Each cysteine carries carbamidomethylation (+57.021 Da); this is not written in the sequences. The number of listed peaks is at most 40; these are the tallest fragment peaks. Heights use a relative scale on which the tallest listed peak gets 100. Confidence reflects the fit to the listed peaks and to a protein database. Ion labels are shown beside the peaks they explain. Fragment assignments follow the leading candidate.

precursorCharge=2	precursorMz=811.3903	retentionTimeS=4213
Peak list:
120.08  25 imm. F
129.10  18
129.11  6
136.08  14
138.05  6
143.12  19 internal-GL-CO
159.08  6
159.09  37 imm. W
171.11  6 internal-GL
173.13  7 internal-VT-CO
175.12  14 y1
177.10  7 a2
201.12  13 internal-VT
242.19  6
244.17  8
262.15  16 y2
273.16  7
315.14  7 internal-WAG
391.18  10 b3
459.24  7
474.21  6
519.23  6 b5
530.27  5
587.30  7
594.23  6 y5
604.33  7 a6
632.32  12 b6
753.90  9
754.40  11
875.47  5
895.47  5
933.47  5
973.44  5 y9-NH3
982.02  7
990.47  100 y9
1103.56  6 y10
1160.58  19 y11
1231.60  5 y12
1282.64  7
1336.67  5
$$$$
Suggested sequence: GFWAGLPVTVCGDSR, probability 99%
PTMs: only the fixed ones
Chemical formula: C72H108N20O21S
Monoisotopic mass: 1620.7719 Da
Share of listed intensity explained: 69%
Cleavages seen: 7 of 14
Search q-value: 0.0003
Protein's organism: Mus musculus
Order taken from the database: G1-W3, P7-V10, C11-D13

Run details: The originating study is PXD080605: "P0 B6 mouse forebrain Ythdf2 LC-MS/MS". The sample is from Mus musculus. Recorded for this sample: strain: C57BL/6; material: forebrain; time: postnatal day 0; genotype: wild type; treatment: Ythdf2 antibody pull-down; extract: co-immunoprecipitation, in-gel digest. Cleaved with trypsin. MS instrument: Q Exactive Plus | fragmentation: HCD.